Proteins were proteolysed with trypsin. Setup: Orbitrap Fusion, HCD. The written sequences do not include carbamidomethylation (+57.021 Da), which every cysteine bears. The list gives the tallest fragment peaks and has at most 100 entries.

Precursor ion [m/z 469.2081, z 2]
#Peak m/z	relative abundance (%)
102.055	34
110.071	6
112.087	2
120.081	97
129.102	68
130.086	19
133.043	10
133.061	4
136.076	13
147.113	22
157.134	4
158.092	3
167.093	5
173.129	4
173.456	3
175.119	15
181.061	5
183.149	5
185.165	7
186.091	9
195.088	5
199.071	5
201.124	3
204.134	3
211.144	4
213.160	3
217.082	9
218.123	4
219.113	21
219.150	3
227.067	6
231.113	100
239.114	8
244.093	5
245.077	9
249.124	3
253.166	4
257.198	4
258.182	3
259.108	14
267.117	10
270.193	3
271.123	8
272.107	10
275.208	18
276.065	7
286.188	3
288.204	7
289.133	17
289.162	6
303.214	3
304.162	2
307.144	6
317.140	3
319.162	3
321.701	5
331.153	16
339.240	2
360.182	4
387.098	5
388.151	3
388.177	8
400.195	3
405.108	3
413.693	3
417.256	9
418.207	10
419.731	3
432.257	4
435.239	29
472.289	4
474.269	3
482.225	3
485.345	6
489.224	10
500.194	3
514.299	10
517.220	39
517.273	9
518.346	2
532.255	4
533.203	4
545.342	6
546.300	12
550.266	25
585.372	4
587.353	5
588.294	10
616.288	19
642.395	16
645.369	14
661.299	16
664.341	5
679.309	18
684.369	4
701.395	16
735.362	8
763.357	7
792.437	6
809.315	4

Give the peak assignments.
147.113 is y1 +K, 275.208 is y2 +K, 435.239 is y3 +C, 550.266 is y4 +D, 679.309 is y5 +E, 413.693 is y6²⁺ +F, 259.108 is b2 +[-17.0265]-QF, 388.151 is b3 +E, 129.102 is y1-H2O, 130.086 is y1-NH3, 257.198 is y2-H2O, 258.182 is y2-NH3, 532.255 is y4-H2O, 661.299 is y5-H2O, 331.153 is y5-H2O²⁺, 231.113 is a2, 387.098 is internal EDC-H2O, 405.108 is internal EDC, 533.203 is internal EDCK, 102.055 is imm. E, 120.081 is imm. F, 133.043 is imm. C(cam)

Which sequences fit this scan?
#1 [-17.0265]-QFEDCKK, probability 99%
Likely also present: RCAEVFVENRK, charge 3, m/z 469.91; its peaks: 303.214 is y2, 317.140 is b2, 388.177 is b3, 417.256 is y3, 517.220 is b4, 546.300 is y4, 616.288 is b5, 645.369 is y5, 763.357 is b6, 792.437 is y6